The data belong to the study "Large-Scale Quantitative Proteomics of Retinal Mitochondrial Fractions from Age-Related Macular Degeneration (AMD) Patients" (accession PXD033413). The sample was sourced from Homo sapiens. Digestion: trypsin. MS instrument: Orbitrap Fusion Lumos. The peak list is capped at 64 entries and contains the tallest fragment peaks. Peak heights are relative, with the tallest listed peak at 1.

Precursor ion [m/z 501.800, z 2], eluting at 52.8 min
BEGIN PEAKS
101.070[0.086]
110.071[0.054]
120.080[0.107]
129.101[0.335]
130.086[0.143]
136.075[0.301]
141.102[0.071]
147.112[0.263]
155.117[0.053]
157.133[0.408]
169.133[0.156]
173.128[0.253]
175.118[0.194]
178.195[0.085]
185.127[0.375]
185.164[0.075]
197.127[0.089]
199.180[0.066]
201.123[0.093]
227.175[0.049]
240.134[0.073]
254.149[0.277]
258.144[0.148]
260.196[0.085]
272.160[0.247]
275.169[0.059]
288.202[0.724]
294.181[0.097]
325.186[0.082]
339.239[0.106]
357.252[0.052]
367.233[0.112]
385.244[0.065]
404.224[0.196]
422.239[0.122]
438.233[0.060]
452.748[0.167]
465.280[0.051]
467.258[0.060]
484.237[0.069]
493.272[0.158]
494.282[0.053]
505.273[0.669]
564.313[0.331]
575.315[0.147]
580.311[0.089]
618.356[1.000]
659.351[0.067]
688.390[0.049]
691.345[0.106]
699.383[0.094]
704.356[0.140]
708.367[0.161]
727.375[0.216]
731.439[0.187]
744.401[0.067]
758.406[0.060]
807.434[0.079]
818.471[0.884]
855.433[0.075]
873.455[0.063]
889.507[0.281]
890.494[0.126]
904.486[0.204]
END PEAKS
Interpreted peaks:
- y1, 175.118
- y4, 404.224
- y5, 505.273
- y6, 618.356
- y7, 731.439
- y8, 818.471
- y9, 889.507
- b2, 185.127
- b3, 272.160
- b4, 385.244
- b3-H2O, 254.149
- b4-H2O, 367.233
- a2, 157.133
- internal SI-CO, 173.128
- internal IL-CO, 199.180
- internal SI, 201.123
- internal IL, 227.175
Match: LASILTSAAR - very high
Modified residues: none
Formula: C43H79N13O14
Calculated monoisotopic mass: 1001.5869 Da
Share of listed intensity explained: 47%
Bonds covered: 7 of 9
From protein: Bifunctional coenzyme A synthase (COASY, Q13057)
Position in protein: 22-31
Species: Homo sapiens
Residues whose order the peaks leave open: S7-A9